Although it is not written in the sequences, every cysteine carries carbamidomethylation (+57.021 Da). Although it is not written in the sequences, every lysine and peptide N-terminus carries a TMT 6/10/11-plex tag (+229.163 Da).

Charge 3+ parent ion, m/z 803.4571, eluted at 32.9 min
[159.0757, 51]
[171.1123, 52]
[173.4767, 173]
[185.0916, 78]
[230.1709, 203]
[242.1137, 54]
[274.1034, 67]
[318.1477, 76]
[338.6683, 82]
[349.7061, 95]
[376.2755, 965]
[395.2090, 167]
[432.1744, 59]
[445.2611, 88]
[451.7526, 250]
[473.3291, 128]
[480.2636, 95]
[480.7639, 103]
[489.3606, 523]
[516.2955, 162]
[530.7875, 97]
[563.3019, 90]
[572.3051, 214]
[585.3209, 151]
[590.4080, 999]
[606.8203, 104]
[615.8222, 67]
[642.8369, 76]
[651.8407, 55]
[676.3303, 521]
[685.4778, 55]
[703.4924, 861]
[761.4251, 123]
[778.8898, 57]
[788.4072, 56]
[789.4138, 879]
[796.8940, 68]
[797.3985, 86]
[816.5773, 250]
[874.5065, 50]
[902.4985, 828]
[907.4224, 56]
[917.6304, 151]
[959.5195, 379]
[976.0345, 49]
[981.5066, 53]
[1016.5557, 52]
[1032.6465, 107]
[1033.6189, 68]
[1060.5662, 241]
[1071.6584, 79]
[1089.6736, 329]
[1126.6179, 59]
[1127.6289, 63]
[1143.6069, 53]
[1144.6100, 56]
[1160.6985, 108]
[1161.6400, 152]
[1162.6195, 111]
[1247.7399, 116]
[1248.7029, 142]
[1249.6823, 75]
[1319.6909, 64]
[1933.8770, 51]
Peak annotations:
mz,ion
376.2755,y1
489.3606,y2
590.4080,y3
703.4924,y4
816.5773,y5
917.6304,y6
1032.6465,y7
1089.6736,y8
1247.7399,y10
445.2611,b3
516.2955,b4
676.3303,b5
789.4138,b6
902.4985,b7
959.5195,b8
1060.5662,b9
1319.6909,b12
685.4778,y4-H2O
1071.6584,y8-H2O
1143.6069,b10-H2O
874.5065,a7
159.0757,internal-GT
171.1123,internal-LG
274.1034,internal-GDT
230.1709,whole tag
1144.6100,b10-H2O iso1
Assignment: SGAACLLGTTSAGDTLLTIK
ID confidence: 99%
PTMs: only the fixed ones; Elemental formula: C98[13C]8H184N24[15N]2O34S; Explained intensity: 69%; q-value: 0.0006; Cleavage: one end was not made by the enzyme; Order taken from the database: S1-A3, S11-A12

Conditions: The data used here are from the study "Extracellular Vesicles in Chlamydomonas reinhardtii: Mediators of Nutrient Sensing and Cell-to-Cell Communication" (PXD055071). Organism(s): Chlamydomonas reinhardtii. Recorded for this sample: material: extracellular vesicles from culture medium. Cleavage enzyme: trypsin. Run on Orbitrap Fusion, fragmented with HCD.